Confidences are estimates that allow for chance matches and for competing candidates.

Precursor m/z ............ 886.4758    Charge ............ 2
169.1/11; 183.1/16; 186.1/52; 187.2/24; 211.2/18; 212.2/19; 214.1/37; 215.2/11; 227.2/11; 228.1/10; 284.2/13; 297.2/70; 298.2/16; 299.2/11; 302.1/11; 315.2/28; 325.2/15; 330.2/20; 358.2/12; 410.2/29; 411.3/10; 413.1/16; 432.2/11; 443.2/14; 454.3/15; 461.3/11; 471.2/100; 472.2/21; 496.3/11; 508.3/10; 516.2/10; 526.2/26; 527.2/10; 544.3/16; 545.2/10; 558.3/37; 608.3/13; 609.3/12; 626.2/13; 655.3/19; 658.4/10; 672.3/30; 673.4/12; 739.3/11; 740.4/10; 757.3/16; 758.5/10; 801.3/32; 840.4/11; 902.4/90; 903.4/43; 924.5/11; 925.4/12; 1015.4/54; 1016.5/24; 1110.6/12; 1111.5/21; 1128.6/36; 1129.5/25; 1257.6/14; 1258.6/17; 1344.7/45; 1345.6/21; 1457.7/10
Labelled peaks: 471.2 -> y4, 558.3 -> y5 +S, 672.3 -> y6 +N, 801.3 -> y7 +E, 902.4 -> y8 +T, 1015.4 -> y9 +I, 508.3 -> y9 2+, 1128.6 -> y10 +L, 1257.6 -> y11 +E, 1344.7 -> y12 +S, 1457.7 -> y13 +L, 214.1 -> b2 +NV, 315.2 -> b3 +T, 757.3 -> b7, 454.3 -> y4-NH3, 655.3 -> y6-NH3, 1110.6 -> y10-H2O, 297.2 -> b3-H2O, 410.2 -> b4-H2O, 626.2 -> b6-H2O, 739.3 -> b7-H2O, 186.1 -> a2, 472.2 -> y4 isotope, 673.4 -> y6 isotope, 903.4 -> y8 isotope, 1016.5 -> y9 isotope, 1129.5 -> y10 isotope, 1345.6 -> y12 isotope
Top hit: NVTLSELITENSPNIK, probability 0.99
PTMs: none; Molecular formula: C76H130N20O28; Mass error: +0.4 ppm; Explained intensity: 65%; Bonds covered: 11 of 15; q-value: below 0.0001; Protein: Uncharacterized protein (Tery_1090, Q116W8); Protein positions: 133-148; Neutral mass: 1770.937 Da; Order not fixed by the main ion series: N1-V2, P13-K16

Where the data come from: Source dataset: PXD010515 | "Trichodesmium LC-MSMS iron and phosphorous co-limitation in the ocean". The sample derives from Trichodesmium erythraeum IMS101. The sample: strain: IMS101. Digestion protease: trypsin. Instrument of acquisition: Orbitrap Fusion. Expect fragment mass errors of up to 0.5 m/z.